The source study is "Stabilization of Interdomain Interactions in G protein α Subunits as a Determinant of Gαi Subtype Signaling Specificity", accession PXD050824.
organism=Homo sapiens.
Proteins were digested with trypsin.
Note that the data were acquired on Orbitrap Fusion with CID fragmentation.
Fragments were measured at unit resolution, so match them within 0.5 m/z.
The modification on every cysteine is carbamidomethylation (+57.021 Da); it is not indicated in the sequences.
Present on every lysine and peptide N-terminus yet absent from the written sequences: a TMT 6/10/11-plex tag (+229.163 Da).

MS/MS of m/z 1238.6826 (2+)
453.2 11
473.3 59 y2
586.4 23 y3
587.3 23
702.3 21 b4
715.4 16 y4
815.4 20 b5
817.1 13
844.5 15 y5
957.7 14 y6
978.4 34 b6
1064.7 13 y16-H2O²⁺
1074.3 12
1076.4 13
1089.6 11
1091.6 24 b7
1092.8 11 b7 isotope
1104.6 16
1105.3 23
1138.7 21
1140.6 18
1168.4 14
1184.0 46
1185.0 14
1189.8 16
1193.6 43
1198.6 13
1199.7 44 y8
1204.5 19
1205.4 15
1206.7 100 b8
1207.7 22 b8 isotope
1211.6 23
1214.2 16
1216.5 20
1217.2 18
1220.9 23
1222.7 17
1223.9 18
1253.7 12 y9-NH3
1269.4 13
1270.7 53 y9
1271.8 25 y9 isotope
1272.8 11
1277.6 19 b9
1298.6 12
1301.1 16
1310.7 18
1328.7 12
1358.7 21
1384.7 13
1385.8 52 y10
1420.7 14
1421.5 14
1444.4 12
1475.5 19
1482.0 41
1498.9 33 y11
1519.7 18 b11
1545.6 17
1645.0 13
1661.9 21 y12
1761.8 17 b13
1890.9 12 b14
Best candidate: TLEELYLDANQIEELPK 99%
Modifications: only the fixed ones | Molecular formula: C106[13C]8H184N22[15N]2O36 | Mass error: -0.3 ppm | Bonds covered: 11 of 16